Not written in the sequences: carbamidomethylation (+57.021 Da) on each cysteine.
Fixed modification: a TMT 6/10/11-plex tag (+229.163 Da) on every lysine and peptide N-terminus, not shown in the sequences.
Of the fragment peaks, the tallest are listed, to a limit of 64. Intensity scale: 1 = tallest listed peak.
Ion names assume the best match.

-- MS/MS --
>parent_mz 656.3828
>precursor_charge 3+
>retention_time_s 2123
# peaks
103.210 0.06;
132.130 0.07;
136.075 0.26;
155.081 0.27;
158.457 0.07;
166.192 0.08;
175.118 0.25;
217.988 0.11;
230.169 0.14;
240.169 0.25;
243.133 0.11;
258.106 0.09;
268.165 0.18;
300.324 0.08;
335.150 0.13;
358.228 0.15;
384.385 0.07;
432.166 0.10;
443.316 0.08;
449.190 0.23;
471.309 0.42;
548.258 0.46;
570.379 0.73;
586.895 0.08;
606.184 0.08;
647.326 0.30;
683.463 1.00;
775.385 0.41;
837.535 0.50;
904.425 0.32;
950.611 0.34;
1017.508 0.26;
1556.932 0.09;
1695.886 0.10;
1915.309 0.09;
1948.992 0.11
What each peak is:
- 175.12: y1 +R
- 335.15: y2 +C
- 449.19: y3 +N
- 548.26: y4 +V
- 647.33: y5 +V
- 775.39: y6 +Q
- 904.43: y7 +E
- 1017.51: y8 +L
- 358.23: b1 +Q
- 471.31: b2 +I
- 570.38: b3 +V
- 683.46: b4 +L
- 837.54: b6 +PG
- 950.61: b7 +I
- 432.17: y3-NH3
- 443.32: a2
- 155.08: int PG
- 243.13: int LE
- 258.11: int EQ
- 268.17: int LPG
- 230.17: whole tag
Possible identities:
1. QIVLPGILEQVVNCR, firm, 99%
Modifications: only the fixed ones | Precursor mass error: +1.5 ppm | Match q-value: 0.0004 | Measured neutral mass: 1966.127 Da

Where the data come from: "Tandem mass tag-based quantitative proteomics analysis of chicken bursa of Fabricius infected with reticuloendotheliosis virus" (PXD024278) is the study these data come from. Material from Gallus gallus was analysed. Experimental condition: strain: specific-pathogen-free chicken; material: bursa of Fabricius; fraction: 5. Cleaved with trypsin. Spectra from Q Exactive Plus, fragmentation method HCD.